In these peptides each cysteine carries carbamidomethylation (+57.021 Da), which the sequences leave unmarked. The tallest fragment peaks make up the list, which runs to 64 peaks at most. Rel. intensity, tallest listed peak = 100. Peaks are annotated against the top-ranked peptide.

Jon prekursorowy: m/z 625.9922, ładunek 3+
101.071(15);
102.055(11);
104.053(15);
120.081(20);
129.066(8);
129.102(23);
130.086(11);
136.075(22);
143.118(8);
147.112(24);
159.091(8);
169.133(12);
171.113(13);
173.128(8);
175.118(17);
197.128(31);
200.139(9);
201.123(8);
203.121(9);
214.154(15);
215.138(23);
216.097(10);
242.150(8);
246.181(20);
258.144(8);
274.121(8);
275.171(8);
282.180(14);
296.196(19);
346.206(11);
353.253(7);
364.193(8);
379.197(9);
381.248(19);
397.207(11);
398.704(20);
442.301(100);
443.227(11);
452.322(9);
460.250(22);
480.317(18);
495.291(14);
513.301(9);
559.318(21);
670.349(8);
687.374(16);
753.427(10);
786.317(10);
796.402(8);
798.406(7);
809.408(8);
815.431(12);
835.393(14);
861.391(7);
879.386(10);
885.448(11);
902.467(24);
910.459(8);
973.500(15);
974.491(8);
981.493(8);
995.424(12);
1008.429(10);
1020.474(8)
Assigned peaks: y1 (147.112), y2 (275.171), y3 (346.206), y4 (460.250), y5 (559.318), y6 (687.374), y7 (815.431), y8 (902.467), y9 (973.500), b2 (242.150), b5 (513.301), b10 (974.491), y1-H2O (129.102), y1-NH3 (130.086), y2-NH3 (258.144), y4-NH3 (443.227), y6-NH3 (670.349), y7-NH3 (798.406), b4-NH3 (397.207), b5-H2O (495.291), b9-H2O (885.448), a1 (101.071), a2 (214.154), immonium M (104.053)
Leading candidate: QIATVMTSAASQQVNAQK
Probability: 99%
Lower-ranked matches: n/a
Monoisotopic mass: 1874.9520 Da; Mass error: +1.5 ppm; Explained intensity: 36%; Protein match: Uncharacterized protein LOC116296688 (LOC116296688, A0A6P8HZ90); Position in protein: 518-535; Specificity: one end was not made by the enzyme; Order not shown by the fragments: Q1-I2, A3-V5, M6-A9

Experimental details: The sample was sourced from Actinia fragacea. Recorded for this sample: material: nematocysts; extract: SDT buffer protein extract, trypsin digest. The enzyme used for digestion was trypsin. MS/MS acquired on Q Exactive HF.